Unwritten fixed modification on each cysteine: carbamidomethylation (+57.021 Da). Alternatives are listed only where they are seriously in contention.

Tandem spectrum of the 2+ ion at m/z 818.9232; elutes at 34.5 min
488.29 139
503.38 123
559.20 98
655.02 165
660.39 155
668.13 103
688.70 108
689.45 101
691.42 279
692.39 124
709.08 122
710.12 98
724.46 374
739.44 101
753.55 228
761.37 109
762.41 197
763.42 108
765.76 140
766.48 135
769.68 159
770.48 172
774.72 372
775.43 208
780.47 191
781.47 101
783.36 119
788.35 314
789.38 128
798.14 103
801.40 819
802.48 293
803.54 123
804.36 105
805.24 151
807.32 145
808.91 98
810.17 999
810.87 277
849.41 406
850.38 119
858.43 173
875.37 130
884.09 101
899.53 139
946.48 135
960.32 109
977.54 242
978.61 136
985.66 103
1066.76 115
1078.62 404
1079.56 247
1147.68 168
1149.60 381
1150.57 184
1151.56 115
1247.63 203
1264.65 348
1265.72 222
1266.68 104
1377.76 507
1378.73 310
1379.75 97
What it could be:
1. MKLDATQSAGMITAAK 99%
Mods: none
Chemical formula: C68H121N19O23S2
Precursor error: -0.3 ppm
Explained intensity: 54%
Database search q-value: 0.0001
Observed mass: 1635.832 Da
Assignments:
  488.29 b4
  503.38 y5
  660.39 b6
  691.42 y7
  692.39 y7 isotope
  753.55 y15^2+
  762.41 y8
  763.42 y8 isotope
  770.48 b7-H2O
  788.35 b7
  789.38 b7 isotope
  810.17 p-H2O^2+
  849.41 y9
  850.38 y9 isotope
  858.43 b8-NH3
  875.37 b8
  946.48 b9
  977.54 y10
  978.61 y10 isotope
  1078.62 y11
  1079.56 y11 isotope
  1149.60 y12
  1150.57 y12 isotope
  1247.63 b12
  1264.65 y13
  1265.72 y13 isotope
  1377.76 y14
  1378.73 y14 isotope

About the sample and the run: Sample from Chlamydomonas reinhardtii. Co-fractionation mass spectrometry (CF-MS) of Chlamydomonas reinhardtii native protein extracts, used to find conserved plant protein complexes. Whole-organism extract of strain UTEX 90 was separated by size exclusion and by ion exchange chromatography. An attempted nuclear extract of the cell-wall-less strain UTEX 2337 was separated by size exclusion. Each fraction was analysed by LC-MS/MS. The digesting enzyme was trypsin. The spectra were recorded with CID fragmentation. Fragment m/z values are accurate only to about 0.5.